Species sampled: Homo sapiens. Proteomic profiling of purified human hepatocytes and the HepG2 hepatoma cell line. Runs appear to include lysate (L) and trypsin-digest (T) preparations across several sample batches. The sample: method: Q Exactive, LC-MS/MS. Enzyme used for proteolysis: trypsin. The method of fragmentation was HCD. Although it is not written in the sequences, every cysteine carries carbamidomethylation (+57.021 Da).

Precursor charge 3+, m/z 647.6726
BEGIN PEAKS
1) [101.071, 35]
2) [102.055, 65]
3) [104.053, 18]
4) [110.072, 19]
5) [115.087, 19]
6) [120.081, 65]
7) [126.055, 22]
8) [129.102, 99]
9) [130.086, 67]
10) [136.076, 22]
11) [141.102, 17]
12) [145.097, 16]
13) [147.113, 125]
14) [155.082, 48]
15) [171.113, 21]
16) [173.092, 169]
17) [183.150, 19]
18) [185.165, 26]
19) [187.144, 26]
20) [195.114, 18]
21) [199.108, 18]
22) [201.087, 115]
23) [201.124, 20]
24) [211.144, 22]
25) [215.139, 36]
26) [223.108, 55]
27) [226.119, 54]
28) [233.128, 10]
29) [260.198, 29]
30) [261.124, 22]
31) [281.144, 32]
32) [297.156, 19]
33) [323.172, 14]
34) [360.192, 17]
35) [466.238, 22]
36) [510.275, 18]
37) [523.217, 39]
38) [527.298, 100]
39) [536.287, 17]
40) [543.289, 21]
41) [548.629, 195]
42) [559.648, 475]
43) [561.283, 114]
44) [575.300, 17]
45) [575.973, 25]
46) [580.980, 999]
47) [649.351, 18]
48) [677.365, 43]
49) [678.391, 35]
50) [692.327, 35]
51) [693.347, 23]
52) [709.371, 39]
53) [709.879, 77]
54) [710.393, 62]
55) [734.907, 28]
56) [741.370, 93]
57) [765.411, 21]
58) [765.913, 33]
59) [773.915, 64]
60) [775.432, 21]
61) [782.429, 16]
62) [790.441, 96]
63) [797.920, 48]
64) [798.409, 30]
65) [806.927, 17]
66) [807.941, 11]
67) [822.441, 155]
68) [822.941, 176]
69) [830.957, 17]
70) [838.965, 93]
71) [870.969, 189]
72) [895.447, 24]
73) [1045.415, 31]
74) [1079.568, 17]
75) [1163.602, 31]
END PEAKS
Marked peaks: 147.113 y1, 260.198 y2, 709.879 y12^2, 773.915 y13^2, 822.441 y14^2, 548.629 y14^3, 870.969 y15^2, 580.980 y15^3, 201.087 b2, 129.102 y1-H2O, 130.086 y1-NH3, 790.441 y14-CH4SO^2, 838.965 y15-CH4SO^2, 173.092 a2, 297.156 PQA internal, 323.172 PPQ internal, 101.071 immonium Q, 102.055 immonium E, 104.053 immonium M, 822.941 y14^2 isotope
Candidates, best first:
1. AEPPQAM[Oxidation]NALMRLNQLK (tentative, 55%)
2. AEPPQAMNALM[Oxidation]RLNQLK (speculative, 35%)
The doubt is over which residue is modified.
Source protein: Interleukin enhancer-binding factor 3 (ILF3, Q12906); Protein positions: 397-413; Organism: Homo sapiens; Neutral mass: 1939.996 Da